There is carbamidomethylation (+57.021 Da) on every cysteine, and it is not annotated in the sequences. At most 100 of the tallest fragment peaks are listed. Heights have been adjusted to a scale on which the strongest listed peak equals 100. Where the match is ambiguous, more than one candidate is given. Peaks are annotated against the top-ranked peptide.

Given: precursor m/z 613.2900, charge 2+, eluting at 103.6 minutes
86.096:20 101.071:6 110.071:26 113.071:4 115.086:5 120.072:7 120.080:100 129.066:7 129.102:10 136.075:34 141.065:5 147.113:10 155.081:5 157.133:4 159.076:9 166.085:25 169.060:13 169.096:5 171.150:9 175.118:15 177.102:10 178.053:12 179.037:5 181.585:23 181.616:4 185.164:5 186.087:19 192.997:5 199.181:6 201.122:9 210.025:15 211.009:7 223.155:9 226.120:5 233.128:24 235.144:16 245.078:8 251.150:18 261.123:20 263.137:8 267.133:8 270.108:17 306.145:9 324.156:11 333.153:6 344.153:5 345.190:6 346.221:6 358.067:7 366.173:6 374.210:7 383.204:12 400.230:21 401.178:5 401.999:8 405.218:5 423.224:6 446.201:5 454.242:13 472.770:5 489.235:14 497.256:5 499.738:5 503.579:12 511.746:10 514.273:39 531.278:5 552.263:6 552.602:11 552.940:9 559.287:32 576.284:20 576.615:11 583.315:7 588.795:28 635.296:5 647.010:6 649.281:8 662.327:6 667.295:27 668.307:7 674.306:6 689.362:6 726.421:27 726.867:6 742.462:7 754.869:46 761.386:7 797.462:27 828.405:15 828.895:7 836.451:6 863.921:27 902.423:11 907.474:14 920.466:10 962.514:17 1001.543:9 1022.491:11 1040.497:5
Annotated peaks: imm(F) 120.08; imm(Y) 136.08; b5 559.29; y6 667.30; y1 166.09; imm(L/I) 86.10; b2 186.09; internal PYID 489.24; b2-NH3 169.06; y9-H2O 1022.49; y3 324.16; b8 902.42; y3-H2O 306.15; y2 267.13; y6-H2O 649.28; internal PYI 374.21; b6 674.31; y4 423.22; y5 552.26; imm(Q) 101.07; y4-H2O 405.22; y9 1040.50; b4 446.20
Plausible peptides:
* GQPYIDEVGTF: firm, 99%
Modifications: none
Precursor mass error: -0.7 ppm
Intensity explained: 31%
Protein: Myelin protein P0 (MPZ, P25189)
Taxon: Homo sapiens
Termini: one end was not made by the enzyme
Order not fixed by the main ion series: G1-Q2, P3-Y4

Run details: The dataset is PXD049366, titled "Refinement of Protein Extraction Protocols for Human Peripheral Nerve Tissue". Derived from Homo sapiens. The sample: material: sural nerve tissue, fresh frozen; extract: RIPA buffer then 8 M urea, Bullet Blender; dose: 600 µg tissue. Digestion: trypsin. The fragmentation method was HCD, and the measurements were made on Orbitrap Eclipse.